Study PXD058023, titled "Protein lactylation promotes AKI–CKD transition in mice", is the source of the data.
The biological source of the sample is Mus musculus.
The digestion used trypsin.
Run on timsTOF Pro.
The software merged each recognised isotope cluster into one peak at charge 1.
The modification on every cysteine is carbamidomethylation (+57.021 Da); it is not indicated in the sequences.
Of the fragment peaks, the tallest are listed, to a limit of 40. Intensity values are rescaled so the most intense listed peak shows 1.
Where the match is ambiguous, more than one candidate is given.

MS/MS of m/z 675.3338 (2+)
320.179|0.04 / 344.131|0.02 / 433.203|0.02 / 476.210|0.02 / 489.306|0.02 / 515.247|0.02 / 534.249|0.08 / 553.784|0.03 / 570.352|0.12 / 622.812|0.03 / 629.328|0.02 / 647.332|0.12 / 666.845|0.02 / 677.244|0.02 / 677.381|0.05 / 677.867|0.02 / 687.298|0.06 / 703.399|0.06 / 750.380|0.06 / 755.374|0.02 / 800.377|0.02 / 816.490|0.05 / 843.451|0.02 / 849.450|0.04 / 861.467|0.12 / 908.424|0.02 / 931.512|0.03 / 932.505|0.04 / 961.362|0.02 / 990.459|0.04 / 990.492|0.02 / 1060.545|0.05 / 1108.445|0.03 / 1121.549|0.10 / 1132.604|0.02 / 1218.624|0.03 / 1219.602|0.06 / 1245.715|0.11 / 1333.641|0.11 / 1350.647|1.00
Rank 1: MSAEDIEK(hib)VNK 30%; else MSAEDIEKVNK(hib) 5%
These differ only in where the modification sits.
Ion assignments for the first candidate: {"703.40": "y5", "1060.55": "y8", "816.49": "y6", "990.46": "b8", "1218.62": "y10", "931.51": "y7"}